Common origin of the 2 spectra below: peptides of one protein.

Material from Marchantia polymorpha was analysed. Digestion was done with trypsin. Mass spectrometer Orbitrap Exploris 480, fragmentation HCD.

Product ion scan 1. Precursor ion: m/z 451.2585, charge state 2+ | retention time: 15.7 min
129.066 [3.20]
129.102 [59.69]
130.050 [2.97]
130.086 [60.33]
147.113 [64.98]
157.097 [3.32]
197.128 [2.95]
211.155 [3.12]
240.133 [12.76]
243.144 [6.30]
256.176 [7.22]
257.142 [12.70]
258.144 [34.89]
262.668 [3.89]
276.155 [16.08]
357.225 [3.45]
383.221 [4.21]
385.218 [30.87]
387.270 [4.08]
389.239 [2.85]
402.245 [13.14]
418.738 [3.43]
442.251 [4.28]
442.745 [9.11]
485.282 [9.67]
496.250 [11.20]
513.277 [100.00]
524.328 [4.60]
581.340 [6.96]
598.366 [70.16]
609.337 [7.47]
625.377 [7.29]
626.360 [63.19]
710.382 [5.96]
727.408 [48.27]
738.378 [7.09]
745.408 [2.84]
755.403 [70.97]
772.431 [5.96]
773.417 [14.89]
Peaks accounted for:
147.113 y1
276.155 y2
389.239 y3
745.408 y6
256.176 b2
385.218 b3
513.277 b4
257.142 b4^2
626.360 b5
755.403 b6
129.102 y1-18
130.086 y1-17
258.144 y2-18
496.250 b4-17
609.337 b5-17
738.378 b6-17
357.225 a3
485.282 a4
598.366 a5
727.408 a6
442.251 precursor-18^2
442.745 precursor-17^2
Best match: RVEQLEK
ID confidence: 99%

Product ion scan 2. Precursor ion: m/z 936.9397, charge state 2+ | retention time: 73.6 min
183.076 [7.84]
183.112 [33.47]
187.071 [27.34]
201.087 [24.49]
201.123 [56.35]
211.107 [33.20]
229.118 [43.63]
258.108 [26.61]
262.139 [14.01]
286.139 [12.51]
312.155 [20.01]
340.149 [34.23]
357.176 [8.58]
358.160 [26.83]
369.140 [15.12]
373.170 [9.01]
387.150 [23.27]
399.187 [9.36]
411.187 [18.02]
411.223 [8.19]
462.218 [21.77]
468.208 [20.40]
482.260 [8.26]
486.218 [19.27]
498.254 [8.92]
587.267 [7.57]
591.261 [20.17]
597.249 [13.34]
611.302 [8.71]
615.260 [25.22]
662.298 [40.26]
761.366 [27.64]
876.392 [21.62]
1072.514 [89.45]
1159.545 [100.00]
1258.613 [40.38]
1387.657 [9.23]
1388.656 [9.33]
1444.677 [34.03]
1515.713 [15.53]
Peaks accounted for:
262.139 y2
462.218 y4
591.261 y5
662.298 y6
761.366 y7
876.392 y8
1072.514 y10
1159.545 y11
1258.613 y12
1387.657 y13
1444.677 y14
1515.713 y15
229.118 b2
358.160 b3
486.218 b5
615.260 b6
373.170 y3-18
211.107 b2-18
340.149 b3-18
411.187 b4-18
468.208 b5-18
597.249 b6-18
201.123 a2
587.267 a6
183.076 internal EA-18
187.071 internal GE
201.087 internal EA
258.108 internal EAG
286.139 internal GEV
312.155 internal PVD
357.176 internal VEAG
387.150 internal EAGE
399.187 internal SPVD
411.223 internal PVDV
482.260 internal PVDVA
611.302 internal PVDVAE
1388.656 y13+i
Best match: EVEAGEVSPVDVAEAEDK
ID confidence: 99%

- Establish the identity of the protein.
  Uncharacterized protein (AXG93_163s1270, A0A176VCA7).

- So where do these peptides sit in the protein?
  EVEAGEVSPVDVAEAEDK (632-649), RVEQLEK (1111-1117).

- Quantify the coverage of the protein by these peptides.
  The covered part amounts to 25 of 1384 residues (2%).